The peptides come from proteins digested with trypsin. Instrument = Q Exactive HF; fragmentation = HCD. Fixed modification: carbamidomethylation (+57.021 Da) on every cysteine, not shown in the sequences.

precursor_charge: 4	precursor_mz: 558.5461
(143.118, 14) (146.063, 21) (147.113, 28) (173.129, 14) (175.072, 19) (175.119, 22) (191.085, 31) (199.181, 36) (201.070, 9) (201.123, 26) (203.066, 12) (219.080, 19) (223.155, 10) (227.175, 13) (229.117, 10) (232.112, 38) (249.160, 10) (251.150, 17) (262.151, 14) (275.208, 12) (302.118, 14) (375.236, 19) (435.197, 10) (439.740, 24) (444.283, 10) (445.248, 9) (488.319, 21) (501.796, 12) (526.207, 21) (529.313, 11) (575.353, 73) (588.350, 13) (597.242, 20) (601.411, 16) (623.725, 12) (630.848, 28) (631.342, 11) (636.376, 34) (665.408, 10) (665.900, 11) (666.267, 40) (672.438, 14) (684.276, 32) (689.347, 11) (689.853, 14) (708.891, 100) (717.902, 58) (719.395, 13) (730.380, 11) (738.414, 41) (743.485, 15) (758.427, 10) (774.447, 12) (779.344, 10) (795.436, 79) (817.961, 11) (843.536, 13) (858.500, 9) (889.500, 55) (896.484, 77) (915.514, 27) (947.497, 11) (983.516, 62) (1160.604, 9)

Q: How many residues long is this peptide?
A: 20 residues in total.

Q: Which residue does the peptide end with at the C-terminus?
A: Lysine, i.e. K.

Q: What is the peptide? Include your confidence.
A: HIDCASIYGNEKEIGGVLKK (firm)

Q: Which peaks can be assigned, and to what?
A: y1+ +K (147.113); y2+ +K (275.208); y6+ (601.411); y8+ +EI (843.536); y12++ (636.376); y13++ +Y (717.902); y14++ +I (774.447); y15++ +S (817.961); b2+ +HI (251.150); b4+ +DC (526.207); b5+ +A (597.242); b6+ +S (684.276); y13-H2O++ (708.891); b6-H2O+ (666.267); b7-H2O+ (779.344); a2+ (223.155)